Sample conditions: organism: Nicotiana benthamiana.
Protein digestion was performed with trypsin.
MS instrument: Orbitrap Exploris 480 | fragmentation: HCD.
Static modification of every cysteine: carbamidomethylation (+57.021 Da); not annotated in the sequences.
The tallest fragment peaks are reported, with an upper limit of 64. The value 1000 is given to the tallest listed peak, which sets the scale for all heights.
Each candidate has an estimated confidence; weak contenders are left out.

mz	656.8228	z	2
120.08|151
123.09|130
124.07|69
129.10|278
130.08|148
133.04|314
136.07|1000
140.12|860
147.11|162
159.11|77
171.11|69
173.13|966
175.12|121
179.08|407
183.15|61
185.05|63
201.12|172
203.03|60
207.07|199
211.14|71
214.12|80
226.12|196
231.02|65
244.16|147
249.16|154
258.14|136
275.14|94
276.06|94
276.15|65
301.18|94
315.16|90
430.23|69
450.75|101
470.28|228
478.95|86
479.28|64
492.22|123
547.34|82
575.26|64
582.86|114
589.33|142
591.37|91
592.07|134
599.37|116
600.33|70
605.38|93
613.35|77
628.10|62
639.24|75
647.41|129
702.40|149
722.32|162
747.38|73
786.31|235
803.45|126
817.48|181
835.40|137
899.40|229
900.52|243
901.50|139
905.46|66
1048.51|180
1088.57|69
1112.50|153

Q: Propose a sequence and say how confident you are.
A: SIGGVIFM[+15.9949]CNAK - 0.99

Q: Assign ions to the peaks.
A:
* 120.08 = imm F
* 129.10 = y(1)-H2O
* 130.08 = y(1)-NH3
* 133.04 = imm C(cam)
* 147.11 = y(1)
* 173.13 = a(2)
* 201.12 = b(2)
* 214.12 = int. GGV
* 258.14 = b(3)
* 315.16 = b(4)
* 492.22 = y(4)
* 575.26 = y(5)-CH4SO
* 722.32 = y(6)-CH4SO
* 786.31 = y(6)
* 835.40 = y(7)-CH4SO
* 899.40 = y(7)
* 1048.51 = y(10)-CH4SO
* 1112.50 = y(10)